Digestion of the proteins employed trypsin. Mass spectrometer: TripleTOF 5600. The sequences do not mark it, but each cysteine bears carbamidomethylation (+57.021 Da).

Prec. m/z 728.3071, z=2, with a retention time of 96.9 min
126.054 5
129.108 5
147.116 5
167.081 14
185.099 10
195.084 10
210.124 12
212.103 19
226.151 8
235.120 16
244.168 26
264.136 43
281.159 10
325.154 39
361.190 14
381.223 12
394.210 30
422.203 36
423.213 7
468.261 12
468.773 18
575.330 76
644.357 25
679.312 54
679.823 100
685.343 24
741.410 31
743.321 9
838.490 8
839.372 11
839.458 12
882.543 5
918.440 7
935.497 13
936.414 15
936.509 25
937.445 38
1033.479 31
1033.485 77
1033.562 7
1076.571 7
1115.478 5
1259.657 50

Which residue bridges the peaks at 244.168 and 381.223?
Delta = 137.055; match: histidine (H) (residue mass 137.059).

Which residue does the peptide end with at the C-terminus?
K, that is, lysine.

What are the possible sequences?
[+42.0106]-AAAS[+79.9663]PPPS[+79.9663]PPHPK
Match probability: 0.99

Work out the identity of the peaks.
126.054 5 ?
129.108 5 ?
147.116 5 y1
167.081 14 b2-H2O
185.099 10 ?
195.084 10 ?
210.124 12 ?
212.103 19 ?
226.151 8 ?
235.120 16 int PH
244.168 26 y2
264.136 43 ?
281.159 10 ?
325.154 39 b4-H3PO4
361.190 14 ?
381.223 12 y3
394.210 30 ?
422.203 36 b5-H3PO4
423.213 7 ?
468.261 12 y9-H3PO4++
468.773 18 ?
575.330 76 y5
644.357 25 y6-H3PO4
679.312 54 p-H3PO4++
679.823 100 ?
685.343 24 ?
741.410 31 y7-H3PO4
743.321 9 ?
838.490 8 ?
839.372 11 y7
839.458 12 ?
882.543 5 ?
918.440 7 y8-H2O
935.497 13 y9-H3PO4
936.414 15 ?
936.509 25 ?
937.445 38 ?
1033.479 31 ?
1033.485 77 y9
1033.562 7 ?
1076.571 7 ?
1115.478 5 ?
1259.657 50 ?

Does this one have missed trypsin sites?
Missed sites: 0.

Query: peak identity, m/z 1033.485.
m/z 1033.485 represents y9, namely the last 9 residues (PPPSPPHPK), charge 1+.

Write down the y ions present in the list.
y1, y2, y3, y5, y7 and y9.